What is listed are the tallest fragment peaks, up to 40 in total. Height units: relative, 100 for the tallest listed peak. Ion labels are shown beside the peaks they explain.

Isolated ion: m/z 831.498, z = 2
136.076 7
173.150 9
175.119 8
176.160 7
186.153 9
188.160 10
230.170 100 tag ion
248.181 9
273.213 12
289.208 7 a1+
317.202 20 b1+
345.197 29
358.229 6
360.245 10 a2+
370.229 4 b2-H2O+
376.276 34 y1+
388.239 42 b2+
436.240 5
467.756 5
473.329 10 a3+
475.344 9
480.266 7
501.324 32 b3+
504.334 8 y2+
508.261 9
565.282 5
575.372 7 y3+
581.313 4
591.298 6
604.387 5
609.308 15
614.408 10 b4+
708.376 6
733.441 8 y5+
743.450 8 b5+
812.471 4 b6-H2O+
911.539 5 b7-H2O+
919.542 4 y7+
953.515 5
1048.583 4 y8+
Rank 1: [TMT6plex]-SAIIESVGTAQK[TMT6plex] (99%)
Monoisotopic mass: 1660.9765 Da
Share of listed intensity explained: 63%
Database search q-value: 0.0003
Order not shown by the fragments: S6-V7, G8-T9
Likely interfering peptide: [TMT6plex]-DYTVYGEEVK[TMT6plex]/2 at m/z 830.95, with y2+ 475.344, b2+ 508.261, y3+ 604.387, b3+ 609.308, b4+ 708.376, y6+ 953.515

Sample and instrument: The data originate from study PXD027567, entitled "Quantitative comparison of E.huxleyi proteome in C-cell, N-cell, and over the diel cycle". Sample from Emiliania huxleyi. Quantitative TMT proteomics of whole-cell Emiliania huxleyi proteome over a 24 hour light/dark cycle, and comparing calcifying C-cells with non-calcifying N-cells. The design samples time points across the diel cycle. Protease for the digest: trypsin. Recorded with HCD fragmentation (instrument: Q Exactive HF).